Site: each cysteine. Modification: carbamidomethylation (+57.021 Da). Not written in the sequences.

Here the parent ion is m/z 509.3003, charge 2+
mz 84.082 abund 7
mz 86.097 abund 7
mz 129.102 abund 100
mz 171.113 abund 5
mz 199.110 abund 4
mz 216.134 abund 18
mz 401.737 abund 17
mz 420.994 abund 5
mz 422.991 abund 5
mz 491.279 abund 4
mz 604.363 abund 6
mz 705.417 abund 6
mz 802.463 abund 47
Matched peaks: 84.082 immonium K-NH3, 86.097 immonium L/I, 129.102 y1-H2O, 171.113 int(GL), 199.110 b2-NH3, 216.134 b2, 401.737 y8(2+), 491.279 y5, 604.363 y6, 705.417 y7, 802.463 y8
Suggested sequence: SKPTISSGLK (90%)
Formula: C44H80N12O15 | Monoisotopic mass: 1016.5866 Da | Precursor error: -0.6 ppm | Intensity explained: 96% | Backbone bonds with an ion: 4 of 9 | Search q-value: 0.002 | Order not fixed by the main ion series: S1-K2, S6-K10

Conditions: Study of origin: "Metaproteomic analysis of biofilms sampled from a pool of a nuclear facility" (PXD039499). Sample details: organism: biofilm bacterial community (Sphingomonas, Caulobacter, Acidovorax); material: biofilm scraped from pool wall; setting: storage pool for radioactive materials in a nuclear facility. The peptides result from digestion with trypsin. The mass spectrometer used for acquisition was Q Exactive HF.